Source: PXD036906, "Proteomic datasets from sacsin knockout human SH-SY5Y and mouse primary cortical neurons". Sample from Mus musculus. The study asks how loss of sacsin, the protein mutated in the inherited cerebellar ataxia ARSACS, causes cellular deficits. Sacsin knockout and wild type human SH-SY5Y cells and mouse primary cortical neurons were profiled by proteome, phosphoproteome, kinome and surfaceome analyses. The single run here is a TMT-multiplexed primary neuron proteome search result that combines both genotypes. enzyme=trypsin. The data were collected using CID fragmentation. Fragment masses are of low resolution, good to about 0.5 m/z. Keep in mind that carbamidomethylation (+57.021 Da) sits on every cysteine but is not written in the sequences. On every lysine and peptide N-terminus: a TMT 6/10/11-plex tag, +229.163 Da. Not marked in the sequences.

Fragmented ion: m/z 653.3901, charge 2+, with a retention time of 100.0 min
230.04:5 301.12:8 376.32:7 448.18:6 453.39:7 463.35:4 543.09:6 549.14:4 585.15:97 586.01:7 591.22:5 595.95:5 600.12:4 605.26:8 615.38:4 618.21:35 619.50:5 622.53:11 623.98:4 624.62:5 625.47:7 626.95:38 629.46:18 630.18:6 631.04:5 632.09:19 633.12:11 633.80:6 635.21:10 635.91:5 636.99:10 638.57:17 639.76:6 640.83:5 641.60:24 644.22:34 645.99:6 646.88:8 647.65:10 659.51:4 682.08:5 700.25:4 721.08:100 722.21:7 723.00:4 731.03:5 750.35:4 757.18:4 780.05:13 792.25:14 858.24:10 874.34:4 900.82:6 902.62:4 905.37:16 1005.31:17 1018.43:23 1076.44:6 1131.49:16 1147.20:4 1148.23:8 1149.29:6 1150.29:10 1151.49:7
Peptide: AFTGDALLIR (0.99)
Elemental formula: C57[13C]4H101N14[15N]O16
Calculated monoisotopic mass: 1304.7655 Da
Precursor mass error: +0.1 ppm
Matched intensity: 47%
Cleavages seen: 9 of 9
Protein match: Persulfide dioxygenase ETHE1, mitochondrial (Ethe1, Q9DCM0)
Neutral mass: 1304.766 Da
Cleavage: one end was not made by the enzyme
Stretches of unproven order: none
Interpreted peaks:
230.04 5 unassigned
301.12 8 b1
376.32 7 unassigned
448.18 6 b2
453.39 7 unassigned
463.35 4 unassigned
543.09 6 unassigned
549.14 4 b3
585.15 97 y5
586.01 7 y5 13C
591.22 5 unassigned
595.95 5 unassigned
600.12 4 unassigned
605.26 8 unassigned
615.38 4 unassigned
618.21 35 unassigned
619.50 5 unassigned
622.53 11 unassigned
623.98 4 unassigned
624.62 5 unassigned
625.47 7 unassigned
626.95 38 unassigned
629.46 18 unassigned
630.18 6 unassigned
631.04 5 unassigned
632.09 19 unassigned
633.12 11 unassigned
633.80 6 unassigned
635.21 10 unassigned
635.91 5 unassigned
636.99 10 unassigned
638.57 17 unassigned
639.76 6 unassigned
640.83 5 unassigned
641.60 24 unassigned
644.22 34 parent-H2O^2
645.99 6 unassigned
646.88 8 unassigned
647.65 10 unassigned
659.51 4 unassigned
682.08 5 unassigned
700.25 4 y6
721.08 100 b5
722.21 7 b5 13C
723.00 4 unassigned
731.03 5 unassigned
750.35 4 unassigned
757.18 4 y7
780.05 13 unassigned
792.25 14 b6
858.24 10 y8
874.34 4 unassigned
900.82 6 unassigned
902.62 4 unassigned
905.37 16 b7
1005.31 17 y9
1018.43 23 b8
1076.44 6 unassigned
1131.49 16 b9
1147.20 4 unassigned
1148.23 8 unassigned
1149.29 6 unassigned
1150.29 10 unassigned
1151.49 7 unassigned